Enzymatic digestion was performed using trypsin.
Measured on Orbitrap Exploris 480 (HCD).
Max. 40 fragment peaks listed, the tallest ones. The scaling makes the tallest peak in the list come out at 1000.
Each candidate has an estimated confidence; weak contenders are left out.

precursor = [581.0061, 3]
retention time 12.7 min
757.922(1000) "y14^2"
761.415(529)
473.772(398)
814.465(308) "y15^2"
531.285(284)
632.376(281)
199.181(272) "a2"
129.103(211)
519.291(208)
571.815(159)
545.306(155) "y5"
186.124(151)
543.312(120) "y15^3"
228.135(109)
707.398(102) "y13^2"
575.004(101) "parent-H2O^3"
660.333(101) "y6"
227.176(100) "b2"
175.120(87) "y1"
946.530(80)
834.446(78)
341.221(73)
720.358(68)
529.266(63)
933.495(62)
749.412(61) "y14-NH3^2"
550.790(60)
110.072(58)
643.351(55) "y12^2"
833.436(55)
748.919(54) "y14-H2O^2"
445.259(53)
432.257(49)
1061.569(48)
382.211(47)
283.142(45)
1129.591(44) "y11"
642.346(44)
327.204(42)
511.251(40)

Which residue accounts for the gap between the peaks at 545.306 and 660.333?
Between the peaks lies a gap of 115.027, matching aspartate (D), for which the residue mass is 115.027.

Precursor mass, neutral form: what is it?
1739.996 Da, where the mass equals 3 times (m/z − 1.00728).

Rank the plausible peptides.
ILTKRPVTATDGELAR (prob. 99%)
Another precursor seems to contribute: VDGKELSSAVR, 2+, precursor 580.82. Ions: 432.26 = y4 | 519.29 = y5 | 529.27 = b5 | 632.38 = y6 | 642.35 = b6 | 761.42 = y7 | 946.53 = y9 | 1061.57 = y10